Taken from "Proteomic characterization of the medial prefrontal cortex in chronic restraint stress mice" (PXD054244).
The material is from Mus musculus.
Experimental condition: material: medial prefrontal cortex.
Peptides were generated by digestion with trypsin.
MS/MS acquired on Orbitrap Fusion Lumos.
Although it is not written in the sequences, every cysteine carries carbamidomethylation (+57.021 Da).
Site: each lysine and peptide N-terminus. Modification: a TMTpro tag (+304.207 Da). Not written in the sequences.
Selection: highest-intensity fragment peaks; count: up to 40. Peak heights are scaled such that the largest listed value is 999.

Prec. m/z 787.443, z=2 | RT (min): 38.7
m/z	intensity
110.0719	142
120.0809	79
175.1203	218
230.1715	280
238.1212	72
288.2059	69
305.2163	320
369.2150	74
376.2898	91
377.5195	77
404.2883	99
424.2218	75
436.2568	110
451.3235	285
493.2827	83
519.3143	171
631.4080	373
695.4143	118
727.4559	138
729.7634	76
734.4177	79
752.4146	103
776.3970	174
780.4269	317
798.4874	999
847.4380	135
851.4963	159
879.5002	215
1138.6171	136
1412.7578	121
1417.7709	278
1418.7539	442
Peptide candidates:
- MGPADAPSALALR (high)
Molecular formula: C62[13C]7H117N17[15N]2O20S
Theoretical neutral mass: 1572.8619 Da
Share of listed intensity explained: 40%
Observed mass: 1572.871 Da
Order taken from the database: P3-D5, P7-A11
Assignments: {"y1+": 175.1203, "y2+": 288.2059, "whole tag": 305.2163, "int. PSAL": 369.2150, "b1+": 436.2568, "b2+": 493.2827, "y7+": 727.4559, "b5+": 776.3970, "y8+": 798.4874, "b6+": 847.4380, "y12+": 1138.6171}